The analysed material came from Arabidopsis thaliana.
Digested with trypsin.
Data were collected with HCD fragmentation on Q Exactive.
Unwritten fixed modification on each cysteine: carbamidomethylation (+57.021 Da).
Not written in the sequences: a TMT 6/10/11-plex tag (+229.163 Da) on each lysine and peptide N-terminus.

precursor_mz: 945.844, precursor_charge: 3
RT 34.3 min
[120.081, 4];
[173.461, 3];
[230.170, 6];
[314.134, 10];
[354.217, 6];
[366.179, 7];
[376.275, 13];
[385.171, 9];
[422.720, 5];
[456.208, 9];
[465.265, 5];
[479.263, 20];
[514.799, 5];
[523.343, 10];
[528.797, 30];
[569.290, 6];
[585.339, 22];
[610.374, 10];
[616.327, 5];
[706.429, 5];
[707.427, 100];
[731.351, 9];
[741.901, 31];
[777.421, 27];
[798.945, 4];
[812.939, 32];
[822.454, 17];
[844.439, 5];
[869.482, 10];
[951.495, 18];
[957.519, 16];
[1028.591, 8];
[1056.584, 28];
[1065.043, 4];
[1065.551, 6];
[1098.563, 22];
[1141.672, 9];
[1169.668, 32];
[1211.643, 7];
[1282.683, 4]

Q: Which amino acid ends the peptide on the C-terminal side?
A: Lysine, i.e. K.

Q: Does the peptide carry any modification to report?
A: Modifications to report: none.

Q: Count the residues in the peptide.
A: It contains 21 residues.

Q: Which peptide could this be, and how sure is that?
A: RDDDLLVLPTDAALFEDPSFK, 0.99

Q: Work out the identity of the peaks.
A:
  707.43 y4
  812.94 b13++
  1169.67 b8
  741.90 b11++
  528.80 b7++
  1056.58 b7
  777.42 b12++
  1098.56 y7
  585.34 b8++
  479.26 b6++
  951.50 y6
  822.45 y5
  957.52 b6
  376.28 y1
  314.13 internal PTD
  869.48 b14++
  523.34 y2
  610.37 y3
  1141.67 a8
  385.17 internal PTDA
  731.35 b4
  456.21 internal PTDAA
  1028.59 a7
  1211.64 y8
  366.18 b4++
  1065.55 b17++ isotope
  569.29 internal PTDAAL
  230.17 tag ion
  354.22 y4++
  844.44 b5
  422.72 b5++
  616.33 b3
  120.08 immonium F
  1282.68 y9
  1065.04 b17++

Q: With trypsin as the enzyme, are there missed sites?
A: 1: after R1.

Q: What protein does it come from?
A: L-ascorbate peroxidase T, chloroplastic (APXT, Q42593), residues 292 to 312; the same sequence is also encoded elsewhere (other genes: 6).